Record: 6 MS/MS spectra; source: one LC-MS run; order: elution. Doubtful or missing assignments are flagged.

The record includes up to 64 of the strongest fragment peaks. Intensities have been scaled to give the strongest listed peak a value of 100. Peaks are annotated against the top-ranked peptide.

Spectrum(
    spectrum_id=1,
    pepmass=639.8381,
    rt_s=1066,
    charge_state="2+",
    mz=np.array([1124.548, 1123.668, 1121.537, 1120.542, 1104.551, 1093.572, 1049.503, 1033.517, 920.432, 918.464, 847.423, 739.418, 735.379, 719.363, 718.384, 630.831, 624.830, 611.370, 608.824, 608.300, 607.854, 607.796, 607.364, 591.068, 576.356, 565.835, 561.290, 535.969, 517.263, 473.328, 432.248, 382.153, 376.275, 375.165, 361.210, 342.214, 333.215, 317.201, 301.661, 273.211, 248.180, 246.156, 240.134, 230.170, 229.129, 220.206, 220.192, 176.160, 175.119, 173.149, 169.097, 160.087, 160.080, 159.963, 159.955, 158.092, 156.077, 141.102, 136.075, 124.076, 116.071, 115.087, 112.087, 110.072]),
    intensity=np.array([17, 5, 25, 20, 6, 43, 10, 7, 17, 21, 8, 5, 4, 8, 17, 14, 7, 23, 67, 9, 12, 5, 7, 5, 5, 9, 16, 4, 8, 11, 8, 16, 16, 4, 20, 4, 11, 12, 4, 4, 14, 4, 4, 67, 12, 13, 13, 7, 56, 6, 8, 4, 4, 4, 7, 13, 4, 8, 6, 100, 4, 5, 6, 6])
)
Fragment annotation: R-NH3 immonium 112.087 | y1-NH3 158.092 | y1 175.119 | y2-NH3 229.129 | intact tag 230.170 | y2 246.156 | a1 333.215 | y3-NH3 342.214 | b1 361.210 | b2 432.248 | b3 561.290 | p-H2O++ 630.831 | y7 718.384 | b5 719.363 | y8 847.423 | y9 918.464 | b7 920.432 | b8 1033.517 | b9 1104.551
Possible identities:
#1 [TMT6plex]-MAEASSNLAR: 99%
Theoretical neutral mass: 1277.6601 Da
Source protein: Glutamyl-tRNA(Gln) amidotransferase subunit A (gatA, A0ABX6NMF5)
Cleavage: one end was not made by the enzyme

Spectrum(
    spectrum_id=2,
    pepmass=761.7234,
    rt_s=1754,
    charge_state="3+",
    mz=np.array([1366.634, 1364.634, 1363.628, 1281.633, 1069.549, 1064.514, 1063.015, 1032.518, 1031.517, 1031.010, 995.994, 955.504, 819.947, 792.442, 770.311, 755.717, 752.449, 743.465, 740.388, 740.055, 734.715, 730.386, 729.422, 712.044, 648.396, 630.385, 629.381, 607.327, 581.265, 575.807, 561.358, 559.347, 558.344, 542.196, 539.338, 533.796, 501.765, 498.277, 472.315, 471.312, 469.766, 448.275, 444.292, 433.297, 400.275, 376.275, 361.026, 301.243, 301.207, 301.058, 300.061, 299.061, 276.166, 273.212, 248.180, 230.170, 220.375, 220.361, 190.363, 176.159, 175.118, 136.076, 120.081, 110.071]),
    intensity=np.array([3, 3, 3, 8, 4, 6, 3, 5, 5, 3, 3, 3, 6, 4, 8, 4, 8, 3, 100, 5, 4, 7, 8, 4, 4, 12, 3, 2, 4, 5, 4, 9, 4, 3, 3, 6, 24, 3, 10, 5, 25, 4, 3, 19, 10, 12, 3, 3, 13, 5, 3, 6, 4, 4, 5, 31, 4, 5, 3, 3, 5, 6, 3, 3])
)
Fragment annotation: F immonium 120.081 | Y immonium 136.076 | y1 175.118 | intact tag 230.170 | a1 273.212 | b1 301.207 | b2 448.275 | y6-CH4SO++ 469.766 | y6++ 501.765 | b3 561.358 | y5-CH4SO 581.265 | b4-H2O 630.385 | b4 648.396 | p-CH4SO+++ 740.388 | p-H2O+++ 755.717 | b6 792.442 | b11++ 819.947 | b7 955.504 | b8 1069.549 | b10 1281.633
Possible identities:
#1 [TMT6plex]-AFISSGYNPDK[TMT6plex]PM[Oxidation]ED[Dehydrated]R: 50%
#2 [TMT6plex]-AFISSGYNPDK[TMT6plex]PM[Oxidation]E[Dehydrated]DR: 40%
Source protein: Dissimilatory-type sulfite reductase subunit beta (dsrB, A0A6P1ZKV4)

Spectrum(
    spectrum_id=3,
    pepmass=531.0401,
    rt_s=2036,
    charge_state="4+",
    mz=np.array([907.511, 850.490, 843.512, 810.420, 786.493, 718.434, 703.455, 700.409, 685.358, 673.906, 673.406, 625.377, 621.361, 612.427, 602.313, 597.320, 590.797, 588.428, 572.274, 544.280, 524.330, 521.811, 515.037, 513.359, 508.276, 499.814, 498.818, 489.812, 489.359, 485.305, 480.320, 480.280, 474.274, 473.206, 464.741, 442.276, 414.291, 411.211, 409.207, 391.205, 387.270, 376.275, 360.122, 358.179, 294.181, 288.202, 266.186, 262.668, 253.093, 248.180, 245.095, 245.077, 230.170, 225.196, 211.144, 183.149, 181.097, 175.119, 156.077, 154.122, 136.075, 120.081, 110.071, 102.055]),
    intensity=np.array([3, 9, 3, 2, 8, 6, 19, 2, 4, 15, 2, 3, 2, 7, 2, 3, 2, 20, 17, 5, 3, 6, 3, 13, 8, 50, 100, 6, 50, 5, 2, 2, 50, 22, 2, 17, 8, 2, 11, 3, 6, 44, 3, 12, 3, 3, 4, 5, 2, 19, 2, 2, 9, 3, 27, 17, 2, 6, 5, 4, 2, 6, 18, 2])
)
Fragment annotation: H immonium 110.071 | y1 175.119 | intact tag 230.170 | y4++ 262.668 | y2 288.202 | y3 387.270 | b2 414.291 | b3 513.359 | p-CH4SO++++ 515.037 | y4 524.330 | y10++ 590.797 | b9++ 597.320 | b4 612.427 | y5 625.377
Possible identities:
#1 [TMT6plex]-LAVVVDDHDM[Oxidation]GVTHVLR: 90%
Theoretical neutral mass: 2120.1251 Da
Source protein: Glutamate--tRNA ligase (gltX, A0ABX6NET2)
Cleavage: one end was not made by the enzyme

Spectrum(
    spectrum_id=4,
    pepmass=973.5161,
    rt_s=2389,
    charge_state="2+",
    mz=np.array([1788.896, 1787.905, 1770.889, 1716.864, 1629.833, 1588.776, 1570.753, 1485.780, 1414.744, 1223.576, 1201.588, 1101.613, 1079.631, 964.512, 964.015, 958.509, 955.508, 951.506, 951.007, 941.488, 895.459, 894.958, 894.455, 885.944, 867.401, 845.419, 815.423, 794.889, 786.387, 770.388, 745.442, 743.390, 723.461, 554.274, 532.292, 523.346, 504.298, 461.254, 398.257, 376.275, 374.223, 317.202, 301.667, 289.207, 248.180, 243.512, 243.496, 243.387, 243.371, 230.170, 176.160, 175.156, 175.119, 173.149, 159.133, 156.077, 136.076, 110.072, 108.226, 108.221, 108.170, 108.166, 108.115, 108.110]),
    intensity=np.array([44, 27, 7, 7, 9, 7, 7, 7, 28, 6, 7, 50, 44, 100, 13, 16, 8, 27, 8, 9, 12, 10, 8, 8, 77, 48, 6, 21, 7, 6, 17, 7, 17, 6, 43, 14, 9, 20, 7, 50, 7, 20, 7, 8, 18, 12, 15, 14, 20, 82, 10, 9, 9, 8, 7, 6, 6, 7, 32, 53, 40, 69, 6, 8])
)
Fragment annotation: intact tag 230.170 | a1 289.207 | b1 317.202 | b2 374.223 | y1 376.275 | b3 461.254 | a4 504.298 | y2 523.346 | b4 532.292 | y4 723.461 | y11++ 743.390 | y13++ 815.423 | b7 845.419 | b8 958.509 | p-H2O++ 964.512 | y7 1101.613 | b10 1223.576 | y10 1414.744 | y11 1485.780 | b13 1570.753 | y13 1629.833
Possible identities:
#1 [TMT6plex]-SGSAPTDLNESLFK[TMT6plex] with a sodium ion in place of a proton (+21.982 Da); the site is not settled: 90%
Source protein: DNA-directed RNA polymerase subunit alpha (rpoA, A0A6P1ZEJ3)

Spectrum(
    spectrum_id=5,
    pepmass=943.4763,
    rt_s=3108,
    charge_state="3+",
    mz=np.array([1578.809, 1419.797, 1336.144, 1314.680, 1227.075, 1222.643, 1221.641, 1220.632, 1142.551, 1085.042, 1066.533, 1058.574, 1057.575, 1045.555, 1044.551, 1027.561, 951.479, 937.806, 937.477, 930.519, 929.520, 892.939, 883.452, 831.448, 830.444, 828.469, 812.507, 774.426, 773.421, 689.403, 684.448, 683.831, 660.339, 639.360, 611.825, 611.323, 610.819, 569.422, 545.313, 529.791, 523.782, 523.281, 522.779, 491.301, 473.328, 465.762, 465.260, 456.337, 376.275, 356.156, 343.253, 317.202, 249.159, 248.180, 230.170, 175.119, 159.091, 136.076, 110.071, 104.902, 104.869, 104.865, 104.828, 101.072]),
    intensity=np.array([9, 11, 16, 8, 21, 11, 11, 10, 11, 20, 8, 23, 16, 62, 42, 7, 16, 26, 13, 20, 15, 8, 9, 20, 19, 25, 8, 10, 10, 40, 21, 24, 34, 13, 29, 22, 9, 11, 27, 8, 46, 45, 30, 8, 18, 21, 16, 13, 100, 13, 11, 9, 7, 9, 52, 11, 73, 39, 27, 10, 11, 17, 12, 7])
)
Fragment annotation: Q immonium 101.072 | Y immonium 136.076 | W immonium 159.091 | intact tag 230.170 | b1 317.202 | internal-PGSN 356.156 | y1 376.275 | y2 491.301 | y8++ 522.779 | b3 545.313 | b4 660.339 | y4 689.403 | b5 773.421 | b6 830.444 | b6 13C 831.448 | b7 929.520 | p-H2O+++ 937.477 | p-NH3+++ 937.806 | y8 1044.551 | b8 1057.575 | y18++ 1085.042 | y19++ 1142.551 | b9 1220.632 | b9 13C 1221.641 | b9 13C2 1222.643
Possible identities:
#1 [TMT6plex]-SLDDLGVQYIEGGWPGSNPTDK[TMT6plex] with a sodium ion in place of a proton (+21.982 Da); the site is not settled: 90%
Source protein: Citramalate synthase (E8L03_14865, A0ABX6NJC9)

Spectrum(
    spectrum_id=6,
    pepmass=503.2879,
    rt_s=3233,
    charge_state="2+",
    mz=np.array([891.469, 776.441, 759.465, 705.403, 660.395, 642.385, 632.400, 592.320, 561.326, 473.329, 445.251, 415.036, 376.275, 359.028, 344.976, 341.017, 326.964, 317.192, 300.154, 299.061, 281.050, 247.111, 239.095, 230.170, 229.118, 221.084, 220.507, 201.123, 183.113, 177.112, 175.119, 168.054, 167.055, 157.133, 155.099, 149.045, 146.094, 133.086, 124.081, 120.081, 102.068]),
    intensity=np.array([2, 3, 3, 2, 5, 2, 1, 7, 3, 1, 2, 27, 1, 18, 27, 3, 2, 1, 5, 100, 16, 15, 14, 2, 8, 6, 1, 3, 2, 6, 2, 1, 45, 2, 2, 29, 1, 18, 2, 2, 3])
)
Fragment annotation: -
Possible identities: no peptide assigned

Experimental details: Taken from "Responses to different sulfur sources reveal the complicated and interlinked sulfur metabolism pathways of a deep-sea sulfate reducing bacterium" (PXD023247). The sample material stems from Oceanidesulfovibrio marinus. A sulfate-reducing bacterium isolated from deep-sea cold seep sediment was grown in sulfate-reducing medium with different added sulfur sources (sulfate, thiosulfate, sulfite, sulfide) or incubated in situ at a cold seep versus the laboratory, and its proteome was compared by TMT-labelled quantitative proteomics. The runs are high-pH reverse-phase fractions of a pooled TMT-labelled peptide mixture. Sample details: run type: fraction series; strain: CS1; material: cells. For digestion, trypsin was used. MS/MS on Q Exactive Plus, fragmentation by HCD.